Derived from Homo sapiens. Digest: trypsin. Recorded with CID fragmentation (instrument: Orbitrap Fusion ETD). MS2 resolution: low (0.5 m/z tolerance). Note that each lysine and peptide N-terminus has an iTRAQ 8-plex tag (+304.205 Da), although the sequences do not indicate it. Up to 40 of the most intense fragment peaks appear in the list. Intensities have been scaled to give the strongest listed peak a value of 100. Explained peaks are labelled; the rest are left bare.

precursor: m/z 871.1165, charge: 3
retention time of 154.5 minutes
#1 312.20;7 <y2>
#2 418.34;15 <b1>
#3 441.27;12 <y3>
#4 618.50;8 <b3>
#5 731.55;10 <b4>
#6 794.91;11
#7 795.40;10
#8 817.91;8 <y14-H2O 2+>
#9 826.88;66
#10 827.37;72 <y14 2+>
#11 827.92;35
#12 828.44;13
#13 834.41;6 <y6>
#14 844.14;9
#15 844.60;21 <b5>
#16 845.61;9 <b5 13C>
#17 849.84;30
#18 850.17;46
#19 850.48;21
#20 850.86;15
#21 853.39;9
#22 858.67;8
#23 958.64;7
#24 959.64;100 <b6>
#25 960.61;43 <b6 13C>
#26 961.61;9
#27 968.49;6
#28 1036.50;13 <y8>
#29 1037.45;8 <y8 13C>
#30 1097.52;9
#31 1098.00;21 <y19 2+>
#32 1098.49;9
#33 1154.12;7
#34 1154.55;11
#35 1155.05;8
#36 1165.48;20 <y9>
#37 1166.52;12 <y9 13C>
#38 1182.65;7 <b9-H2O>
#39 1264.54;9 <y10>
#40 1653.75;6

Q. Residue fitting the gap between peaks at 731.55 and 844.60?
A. The distance between the peaks is 113.05, which fits the residue mass of leucine or isoleucine (L/I), 113.08.

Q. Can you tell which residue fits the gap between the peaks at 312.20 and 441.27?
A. A gap of 129.07 fits glutamate (E), residue mass 129.04.

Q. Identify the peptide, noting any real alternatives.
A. ISLLLDPGSFVESDM(ox)FVEHR [0.99]